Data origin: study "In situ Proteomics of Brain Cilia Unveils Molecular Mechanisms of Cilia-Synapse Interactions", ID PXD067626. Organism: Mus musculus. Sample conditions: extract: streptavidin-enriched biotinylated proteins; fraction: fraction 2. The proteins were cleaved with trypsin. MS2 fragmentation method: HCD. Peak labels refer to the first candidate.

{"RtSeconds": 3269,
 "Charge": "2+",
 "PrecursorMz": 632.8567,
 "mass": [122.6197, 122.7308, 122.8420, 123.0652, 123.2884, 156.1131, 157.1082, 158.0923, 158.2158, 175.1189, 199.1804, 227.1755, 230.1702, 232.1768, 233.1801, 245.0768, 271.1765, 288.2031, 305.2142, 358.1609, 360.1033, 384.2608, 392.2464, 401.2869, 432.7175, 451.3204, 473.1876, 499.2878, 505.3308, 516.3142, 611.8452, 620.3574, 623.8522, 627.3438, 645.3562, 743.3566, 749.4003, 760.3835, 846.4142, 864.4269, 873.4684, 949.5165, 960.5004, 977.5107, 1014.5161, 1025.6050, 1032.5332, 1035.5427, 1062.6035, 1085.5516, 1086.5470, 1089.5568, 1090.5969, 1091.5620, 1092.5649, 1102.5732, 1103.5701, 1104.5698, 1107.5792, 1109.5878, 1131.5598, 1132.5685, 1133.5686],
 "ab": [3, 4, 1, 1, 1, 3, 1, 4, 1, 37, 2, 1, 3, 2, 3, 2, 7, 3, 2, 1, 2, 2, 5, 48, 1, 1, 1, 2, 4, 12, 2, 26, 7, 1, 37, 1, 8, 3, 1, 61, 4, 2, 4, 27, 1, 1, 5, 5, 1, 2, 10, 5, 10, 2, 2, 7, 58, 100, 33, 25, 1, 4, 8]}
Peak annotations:
* 175.1189 = y1 +R
* 288.2031 = y2 +I
* 401.2869 = y3 +L
* 516.3142 = y4 +D
* 645.3562 = y5 +E
* 760.3835 = y6 +D
* 873.4684 = y7 +L
* 392.2464 = b1 +(+304.21)-S
* 505.3308 = b2 +L
* 620.3574 = b3 +D
* 749.4003 = b4 +E
* 864.4269 = b5 +D
* 977.5107 = b6 +L
* 1090.5969 = b7 +I
* 157.1082 = y1-H2O
* 158.0923 = y1-NH3
* 271.1765 = y2-NH3
* 384.2608 = y3-NH3
* 499.2878 = y4-NH3
* 627.3438 = y5-H2O
* 743.3566 = y6-NH3
* 846.4142 = b5-H2O
* 949.5165 = a6
* 1062.6035 = a7
* 623.8522 = p-H2O++
* 199.1804 = int LI-CO
* 227.1755 = int LI
* 245.0768 = int DE
* 358.1609 = int LDE
* 360.1033 = int DED
* 473.1876 = int LDED
* 305.2142 = tag ion
Suggested sequence: (+304.21)-SLDEDLIR
Posterior probability: 99%
Lower-ranked matches: nothing close
Modified residues: a TMTpro tag on the N-terminus
Elemental formula: C48[13C]7H94N12[15N]2O19
Theoretical neutral mass: 1263.6995 Da
Precursor mass error: -0.5 ppm
Share of listed intensity explained: 52%
Bonds covered: 7 of 7
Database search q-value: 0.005
Species: Mus musculus
Observed mass: 1263.699 Da
Order taken from the database: none